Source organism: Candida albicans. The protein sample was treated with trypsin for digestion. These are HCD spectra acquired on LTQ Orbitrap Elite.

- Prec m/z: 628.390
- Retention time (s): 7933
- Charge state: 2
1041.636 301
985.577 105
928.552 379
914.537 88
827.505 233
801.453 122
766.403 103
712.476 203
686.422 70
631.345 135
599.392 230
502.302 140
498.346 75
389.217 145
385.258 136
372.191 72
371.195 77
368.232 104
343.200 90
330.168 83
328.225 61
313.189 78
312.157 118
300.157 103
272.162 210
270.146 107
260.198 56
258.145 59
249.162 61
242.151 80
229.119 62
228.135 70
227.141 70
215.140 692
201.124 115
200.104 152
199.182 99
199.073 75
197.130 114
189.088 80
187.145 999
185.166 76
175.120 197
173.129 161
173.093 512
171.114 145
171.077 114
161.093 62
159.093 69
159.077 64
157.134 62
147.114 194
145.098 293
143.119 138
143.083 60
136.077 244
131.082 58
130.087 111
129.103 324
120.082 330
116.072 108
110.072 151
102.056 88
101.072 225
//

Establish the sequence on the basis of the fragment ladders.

Neutral mass 1254.765 Da (precursor m/z 628.390, 2+).

y ladder, read from the C-terminal end, beginning with water plus a proton (19.018):
y1 175.120: +156.102 = R
y3 385.258: +210.138 = a gap (could be L/I + P, in either order)
y4 498.346: +113.088 = L/I
y5 599.392: +101.046 = T
y6 712.476: +113.084 = L/I
y7 827.505: +115.029 = D
y8 928.552: +101.047 = T
y9 1041.636: +113.084 = L/I
From the last y ion to the whole peptide (MH+): 214.14 = a gap (could be L/I + T, in either order)

Series: b; read from: N-terminus; start: a proton (1.007):
b2 215.140: +214.133 = a gap (could be L/I + T, in either order)
b3 328.225: +113.085 = L/I

From these steps alone: [214.133]LTDLTL[210.138]R. Leu and Ile weigh the same, so both are written L.

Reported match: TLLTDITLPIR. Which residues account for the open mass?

TL weighs 214.132, for the gap of 214.133.
PI weighs 210.137, for the gap of 210.138.
Its calculated mass is 1254.755 Da, and the precursor gives 1254.765.

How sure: 99%
Ion assignments:
y1	175.12
y3	385.26
y4	498.35
y5	599.39
y6	712.48
y7	827.51
y8	928.55
y9	1041.64
b2	215.14
b3	328.23
y3-NH3	368.23
b2-H2O	197.13
a2	187.15
int(LTD-H2O)	312.16
int(LTD)	330.17
Apparently also in the isolation window: TAVALDAILNQK, 2+, precursor 628.87. Ions: y1 147.11, b2 173.09, b3 272.16, b4 343.20, y3 389.22, y4 502.30, y6 686.42, y7 801.45, y8 914.54, y9 985.58